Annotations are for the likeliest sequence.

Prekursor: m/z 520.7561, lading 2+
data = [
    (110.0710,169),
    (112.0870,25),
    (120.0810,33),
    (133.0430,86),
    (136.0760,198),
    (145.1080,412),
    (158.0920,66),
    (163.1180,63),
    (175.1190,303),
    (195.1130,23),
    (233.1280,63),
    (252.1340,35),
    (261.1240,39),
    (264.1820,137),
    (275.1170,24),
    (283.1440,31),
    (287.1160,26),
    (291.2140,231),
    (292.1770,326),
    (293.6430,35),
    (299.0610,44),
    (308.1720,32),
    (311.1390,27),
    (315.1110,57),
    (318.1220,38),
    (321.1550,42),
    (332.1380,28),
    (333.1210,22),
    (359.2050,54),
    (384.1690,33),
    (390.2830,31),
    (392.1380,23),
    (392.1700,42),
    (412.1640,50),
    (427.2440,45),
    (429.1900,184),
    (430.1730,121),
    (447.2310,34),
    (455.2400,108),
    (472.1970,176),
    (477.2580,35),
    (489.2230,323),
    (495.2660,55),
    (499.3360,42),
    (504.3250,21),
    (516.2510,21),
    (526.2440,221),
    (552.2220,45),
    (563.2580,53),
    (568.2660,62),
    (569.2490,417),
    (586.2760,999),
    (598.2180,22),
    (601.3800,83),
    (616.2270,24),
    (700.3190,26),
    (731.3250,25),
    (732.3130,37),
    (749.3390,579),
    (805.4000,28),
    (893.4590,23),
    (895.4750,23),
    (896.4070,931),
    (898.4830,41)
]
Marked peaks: 175.1190 is y1; 392.1700 is y3; 489.2230 is y4; 586.2760 is y5; 293.6430 is y5++; 749.3390 is y6; 292.1770 is b1; 455.2400 is b2; 158.0920 is y1-NH3; 318.1220 is y2-NH3; 472.1970 is y4-NH3; 569.2490 is y5-NH3; 732.3130 is y6-NH3; 264.1820 is a1; 427.2440 is a2; 195.1130 is int(PP); 233.1280 is int(YP-CO); 252.1340 is int(PPG); 261.1240 is int(YP); 315.1110 is int(PGC[Carbamidomethyl]); 412.1640 is int(PPGC[Carbamidomethyl]); 112.0870 is imm. R-NH3; 120.0810 is imm. F; 133.0430 is imm. C(cam); 136.0760 is imm. Y; 145.1080 is whole tag
Sequences that fit:
1) [iTRAQ4plex]-FYPPGC[Carbamidomethyl]R: very strong
Molecular formula: C45[13C]3H69N12[15N]O11S; Precursor error: -5.3 ppm; Bonds covered: 5 of 6; Residues whose order the peaks leave open: G5-C6

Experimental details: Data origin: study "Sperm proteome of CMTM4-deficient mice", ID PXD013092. Organism of origin: Mus musculus. Pooled sperm proteins reduced with DTT, alkylated with iodoacetamide, trypsin digested overnight, iTRAQ labelled; analysed on a Q Exactive. Conditions of this sample: material: sperm; itraq mix: Cmtm4 knockout and wild type. The peptides come from proteins digested with trypsin. Note that the instrument was Q Exactive.